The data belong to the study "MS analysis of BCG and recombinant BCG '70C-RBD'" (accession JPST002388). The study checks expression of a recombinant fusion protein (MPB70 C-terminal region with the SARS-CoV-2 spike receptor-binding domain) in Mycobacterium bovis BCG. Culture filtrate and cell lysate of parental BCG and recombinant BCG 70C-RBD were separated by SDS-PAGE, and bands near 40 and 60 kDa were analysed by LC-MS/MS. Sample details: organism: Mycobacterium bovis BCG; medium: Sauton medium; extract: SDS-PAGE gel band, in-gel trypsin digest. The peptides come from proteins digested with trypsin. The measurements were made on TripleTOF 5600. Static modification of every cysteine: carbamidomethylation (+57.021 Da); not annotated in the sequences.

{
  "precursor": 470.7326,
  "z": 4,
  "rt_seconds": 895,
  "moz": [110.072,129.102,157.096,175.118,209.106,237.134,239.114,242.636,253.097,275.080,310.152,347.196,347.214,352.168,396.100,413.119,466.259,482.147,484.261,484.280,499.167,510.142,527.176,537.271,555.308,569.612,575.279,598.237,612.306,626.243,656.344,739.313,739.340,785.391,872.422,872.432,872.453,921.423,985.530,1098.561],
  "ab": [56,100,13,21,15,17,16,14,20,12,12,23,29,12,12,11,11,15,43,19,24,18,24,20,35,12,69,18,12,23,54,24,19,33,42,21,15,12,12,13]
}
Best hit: GVNCDHVLISETAHTAR [99%]
Elemental formula: C77H126N26O27S
Monoisotopic mass: 1878.9006 Da
Intensity explained: 59%
Neutral mass: 1878.901 Da
Order not fixed by the main ion series: G1-V2, C4-I9, H14-A16
Assigned peaks: y1 175.118, y4 484.261, y4^2+ 242.636, y5 555.308, y6 656.344, y7 785.391, y8 872.422, y14^3+ 537.271, y15^3+ 575.279, b2 157.096, y4-H2O 466.259, a2 129.102, HV internal 237.134, HT internal 239.114, NC internal 275.080, TAH internal 310.152, Imm-H 110.072